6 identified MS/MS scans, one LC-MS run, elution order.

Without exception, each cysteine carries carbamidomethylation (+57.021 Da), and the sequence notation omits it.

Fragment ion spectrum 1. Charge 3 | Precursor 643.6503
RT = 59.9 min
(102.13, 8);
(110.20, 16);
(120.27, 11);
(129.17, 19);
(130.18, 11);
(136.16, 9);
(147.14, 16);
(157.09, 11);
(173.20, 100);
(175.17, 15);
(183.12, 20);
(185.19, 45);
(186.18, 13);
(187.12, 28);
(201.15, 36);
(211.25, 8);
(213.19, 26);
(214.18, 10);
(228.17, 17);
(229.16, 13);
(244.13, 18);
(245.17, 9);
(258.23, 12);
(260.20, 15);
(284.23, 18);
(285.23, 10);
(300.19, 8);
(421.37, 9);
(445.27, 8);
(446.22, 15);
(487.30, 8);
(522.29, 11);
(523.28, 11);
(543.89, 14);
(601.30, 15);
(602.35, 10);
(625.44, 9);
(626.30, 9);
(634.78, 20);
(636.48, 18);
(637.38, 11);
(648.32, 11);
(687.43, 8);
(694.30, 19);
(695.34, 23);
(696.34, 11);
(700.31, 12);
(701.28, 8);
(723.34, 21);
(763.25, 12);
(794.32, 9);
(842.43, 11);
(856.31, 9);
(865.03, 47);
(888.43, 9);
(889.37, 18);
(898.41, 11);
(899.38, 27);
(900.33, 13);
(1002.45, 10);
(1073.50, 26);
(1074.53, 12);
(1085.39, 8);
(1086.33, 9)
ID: SIGLIHQDNSTDAMGEIK (0.90)
Modifications: none
Mass error: -1.0 ppm
Explained intensity: 33%
Cleavages seen: 8 of 17
Order not fixed by the main ion series: S1-I2, H6-T11, A13-M14, G15-E16
Annotated peaks: 110.20 is immonium H, 129.17 is y1-H2O, 147.14 is y1, 173.20 is a2, 183.12 is b2-H2O, 201.15 is b2, 258.23 is b3, 260.20 is y2, 446.22 is y4, 648.32 is y6, 723.34 is y13++, 763.25 is y7, 865.03 is y16++

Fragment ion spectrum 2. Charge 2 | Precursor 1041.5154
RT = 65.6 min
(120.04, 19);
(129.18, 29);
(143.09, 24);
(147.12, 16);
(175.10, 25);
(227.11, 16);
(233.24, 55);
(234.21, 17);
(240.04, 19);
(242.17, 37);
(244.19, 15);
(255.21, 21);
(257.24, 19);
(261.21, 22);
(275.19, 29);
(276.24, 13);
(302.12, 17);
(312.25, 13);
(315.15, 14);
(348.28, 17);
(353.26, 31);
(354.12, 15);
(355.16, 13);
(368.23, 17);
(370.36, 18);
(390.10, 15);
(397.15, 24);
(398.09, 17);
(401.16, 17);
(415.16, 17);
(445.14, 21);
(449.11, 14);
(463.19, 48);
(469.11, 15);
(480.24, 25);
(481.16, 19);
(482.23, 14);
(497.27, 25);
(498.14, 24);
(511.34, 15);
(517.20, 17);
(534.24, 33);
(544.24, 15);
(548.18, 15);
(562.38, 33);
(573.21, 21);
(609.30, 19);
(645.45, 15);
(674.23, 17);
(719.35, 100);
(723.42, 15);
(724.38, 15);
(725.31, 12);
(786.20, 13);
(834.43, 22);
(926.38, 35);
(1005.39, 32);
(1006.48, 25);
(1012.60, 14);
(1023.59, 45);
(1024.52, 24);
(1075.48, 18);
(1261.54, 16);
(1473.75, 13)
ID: FLSDVVCADLKDPTMDKK (0.99)
Modifications: only the fixed ones
Mass error: -0.5 ppm
Explained intensity: 34%
Cleavages seen: 11 of 17
Taxon: Salmonella phage
Order not fixed by the main ion series: F1-L2, V6-C7, A8-D9, L10-K11, P13-M15
Annotated peaks: 147.12 is y1, 233.24 is a2, 257.24 is y2-H2O, 261.21 is b2, 275.19 is y2, 348.28 is b3, 390.10 is y3, 445.14 is b4-H2O, 463.19 is b4, 534.24 is a5, 544.24 is b5-H2O, 562.38 is b5, 719.35 is y6, 834.43 is y7, 1075.48 is y9, 1261.54 is y11

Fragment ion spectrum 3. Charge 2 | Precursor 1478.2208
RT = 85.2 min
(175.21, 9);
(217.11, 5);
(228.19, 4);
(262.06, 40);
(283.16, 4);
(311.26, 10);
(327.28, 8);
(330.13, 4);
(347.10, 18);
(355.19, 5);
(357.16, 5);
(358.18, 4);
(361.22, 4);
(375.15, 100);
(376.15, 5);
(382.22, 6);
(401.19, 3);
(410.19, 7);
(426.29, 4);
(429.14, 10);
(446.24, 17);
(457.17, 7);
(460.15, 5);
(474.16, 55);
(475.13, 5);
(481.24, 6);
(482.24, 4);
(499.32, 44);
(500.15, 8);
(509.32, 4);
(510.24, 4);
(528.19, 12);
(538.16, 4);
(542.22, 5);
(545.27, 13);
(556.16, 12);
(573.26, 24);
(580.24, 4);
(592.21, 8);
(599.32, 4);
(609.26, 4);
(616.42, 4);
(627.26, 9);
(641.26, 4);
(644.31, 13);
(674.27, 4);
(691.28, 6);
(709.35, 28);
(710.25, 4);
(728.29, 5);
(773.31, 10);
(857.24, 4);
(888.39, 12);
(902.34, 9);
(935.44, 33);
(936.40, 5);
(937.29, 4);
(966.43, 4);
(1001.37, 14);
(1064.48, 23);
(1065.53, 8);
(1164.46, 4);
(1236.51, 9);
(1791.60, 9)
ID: M[Oxidation]NIVVAEDLYPESLEGDEPEPLPQVR (0.99)
Modifications: oxidation on M1
Mass error: +1.7 ppm
Explained intensity: 75%
Cleavages seen: 15 of 25
Order not fixed by the main ion series: M1-N2, P11-E15, G16-D17, P19-E20, P21-L22, P23-V25
Annotated peaks: 175.21 is y1, 262.06 is b2, 347.10 is a3, 357.16 is b3-H2O, 375.15 is b3, 376.15 is b3 isotope, 446.24 is a4, 457.17 is b4-NH3, 474.16 is b4, 475.13 is b4 isotope, 481.24 is y4-H2O, 499.32 is y4, 500.15 is y4 isotope, 545.27 is a5, 556.16 is b5-NH3, 573.26 is b5, 616.42 is a6, 627.26 is b6-NH3, 644.31 is b6, 691.28 is y6-H2O, 709.35 is y6, 710.25 is y6 isotope, 773.31 is b7, 888.39 is b8, 935.44 is y8, 936.40 is y8 isotope, 1001.37 is b9, 1064.48 is y9, 1065.53 is y9 isotope, 1164.46 is b10, 1236.51 is y11

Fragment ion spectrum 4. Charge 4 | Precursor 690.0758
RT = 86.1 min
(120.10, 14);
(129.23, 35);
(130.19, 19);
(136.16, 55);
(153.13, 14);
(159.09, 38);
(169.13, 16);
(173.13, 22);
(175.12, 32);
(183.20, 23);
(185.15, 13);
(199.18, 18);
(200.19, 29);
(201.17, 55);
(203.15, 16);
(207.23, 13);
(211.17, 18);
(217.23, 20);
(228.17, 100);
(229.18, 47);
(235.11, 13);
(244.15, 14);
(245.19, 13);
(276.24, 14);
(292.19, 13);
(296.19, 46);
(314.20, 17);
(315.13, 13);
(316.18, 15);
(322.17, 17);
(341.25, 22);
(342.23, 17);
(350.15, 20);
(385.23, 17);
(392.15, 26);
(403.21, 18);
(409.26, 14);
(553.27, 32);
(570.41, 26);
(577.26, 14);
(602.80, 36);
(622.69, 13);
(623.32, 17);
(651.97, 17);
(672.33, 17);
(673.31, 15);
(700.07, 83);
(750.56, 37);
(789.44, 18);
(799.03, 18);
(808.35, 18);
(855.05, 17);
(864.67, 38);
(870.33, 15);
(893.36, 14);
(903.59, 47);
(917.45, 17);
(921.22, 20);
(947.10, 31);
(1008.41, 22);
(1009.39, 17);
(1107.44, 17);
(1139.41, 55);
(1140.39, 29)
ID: LSIMAYWSPMYFKPGDSDDHQLR (0.99)
Modifications: none
Mass error: +0.5 ppm
Explained intensity: 39%
Cleavages seen: 12 of 22
Order not fixed by the main ion series: L1-S2, M4-W7, F12-K13, P14-D16, H20-L22
Annotated peaks: 120.10 is immonium F, 136.16 is immonium Y, 159.09 is immonium W, 173.13 is a2, 175.12 is y1, 201.17 is b2, 296.19 is b3-H2O, 314.20 is b3, 392.15 is y6++, 553.27 is y4, 570.41 is y10++ or y14+++, 602.80 is y15+++, 672.33 is b11++, 789.44 is y13++, 855.05 is y14++, 870.33 is y7, 903.59 is y15++, 947.10 is y16++, 1139.41 is y10, 1140.39 is y10 isotope

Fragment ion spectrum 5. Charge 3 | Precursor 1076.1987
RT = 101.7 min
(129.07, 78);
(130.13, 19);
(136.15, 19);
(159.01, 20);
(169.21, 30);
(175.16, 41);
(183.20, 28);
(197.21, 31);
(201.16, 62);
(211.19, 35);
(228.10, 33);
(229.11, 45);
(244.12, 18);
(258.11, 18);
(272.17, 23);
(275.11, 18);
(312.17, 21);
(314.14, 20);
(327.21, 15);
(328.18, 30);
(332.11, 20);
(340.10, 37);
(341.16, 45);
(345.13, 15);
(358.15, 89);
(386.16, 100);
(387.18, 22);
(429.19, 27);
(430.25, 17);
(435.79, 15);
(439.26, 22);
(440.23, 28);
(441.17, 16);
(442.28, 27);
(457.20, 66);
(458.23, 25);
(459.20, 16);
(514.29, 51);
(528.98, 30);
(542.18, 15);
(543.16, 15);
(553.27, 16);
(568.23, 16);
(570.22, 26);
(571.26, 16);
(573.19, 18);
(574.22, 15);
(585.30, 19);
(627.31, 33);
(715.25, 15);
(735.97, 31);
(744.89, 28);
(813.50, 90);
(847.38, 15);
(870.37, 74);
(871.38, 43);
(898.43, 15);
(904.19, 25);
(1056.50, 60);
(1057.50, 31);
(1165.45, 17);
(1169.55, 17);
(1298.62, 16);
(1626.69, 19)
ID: EVEVKPTDQMCNGLPVMEIWGWIKPNR (0.99)
Modifications: only the fixed ones
Mass error: -0.9 ppm
Explained intensity: 62%
Cleavages seen: 15 of 26
Taxon: Salmonella phage
Order not fixed by the main ion series: E1-V2, P6-D8, Q9-G13, L14-V16, G21-W22, P25-N26
Annotated peaks: 159.01 is immonium W, 175.16 is y1, 201.16 is a2, 211.19 is b2-H2O, 229.11 is b2, 258.11 is y4++, 272.17 is y2-NH3, 314.14 is y5++, 340.10 is b3-H2O, 358.15 is b3, 386.16 is y3, 387.18 is y3 isotope, 429.19 is a4, 435.79 is y7++, 439.26 is b4-H2O, 457.20 is b4, 458.23 is b4 isotope, 514.29 is y4, 528.98 is y8++, 568.23 is b5-NH3, 585.30 is b5, 627.31 is y5, 715.25 is y11++, 735.97 is b13-H2O++, 744.89 is b13++, 813.50 is y6 or y13++, 870.37 is y7 or y14++, 898.43 is b8 or y15++, 1056.50 is y8, 1057.50 is y8 isotope, 1165.45 is y19++, 1169.55 is y9, 1298.62 is y10

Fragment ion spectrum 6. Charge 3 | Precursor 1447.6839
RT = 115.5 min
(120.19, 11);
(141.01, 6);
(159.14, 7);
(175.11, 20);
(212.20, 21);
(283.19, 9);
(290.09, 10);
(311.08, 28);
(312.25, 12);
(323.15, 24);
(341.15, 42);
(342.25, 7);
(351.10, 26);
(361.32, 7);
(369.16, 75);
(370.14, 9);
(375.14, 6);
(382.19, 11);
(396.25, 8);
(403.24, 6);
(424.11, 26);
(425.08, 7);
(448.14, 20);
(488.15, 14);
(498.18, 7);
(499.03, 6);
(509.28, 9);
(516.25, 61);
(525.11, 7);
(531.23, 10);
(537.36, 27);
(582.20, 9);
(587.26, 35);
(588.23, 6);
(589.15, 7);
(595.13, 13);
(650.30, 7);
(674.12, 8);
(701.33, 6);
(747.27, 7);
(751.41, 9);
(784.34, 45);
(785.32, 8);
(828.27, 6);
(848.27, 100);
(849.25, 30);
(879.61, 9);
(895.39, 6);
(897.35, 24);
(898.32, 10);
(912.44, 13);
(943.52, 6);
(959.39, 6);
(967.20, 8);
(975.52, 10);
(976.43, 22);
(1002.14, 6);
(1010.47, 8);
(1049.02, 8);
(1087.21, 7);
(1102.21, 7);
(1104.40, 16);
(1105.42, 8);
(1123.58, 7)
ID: QASVFAPNVLILDQNMTPSAFFPSSYFTYQQPGVM[Oxidation]SADR (0.90)
Modifications: oxidation on M35
Mass error: -6.0 ppm
Explained intensity: 53%
Cleavages seen: 11 of 38
Order not fixed by the main ion series: Q1-P7, N8-F21, P23-Y29, G33-V34, S36-A37
Annotated peaks: 175.11 is y1, 290.09 is y2, 351.10 is b7++, 369.16 is b4-NH3, 370.14 is b4-NH3 isotope, 448.14 is y4, 516.25 is b5-NH3, 587.26 is b6-NH3, 588.23 is b6-NH3 isotope, 595.13 is y5, 701.33 is b7, 751.41 is y7, 848.27 is y8, 849.25 is y8 isotope, 897.35 is b9-NH3, 898.32 is b9-NH3 isotope, 959.39 is y9-NH3, 975.52 is y17++, 976.43 is y9, 1010.47 is b10-NH3, 1049.02 is y18++, 1104.40 is y10, 1105.42 is y10 isotope, 1123.58 is b11-NH3

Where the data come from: Species of origin: Salmonella phage SPN3US. Conditions of this sample: material: cells; medium: M9CA medium with glucose. Peptides were produced with trypsin as the protease. The instrument used was Orbitrap Fusion Lumos. Fragments were measured at unit resolution, so match them within 0.5 m/z.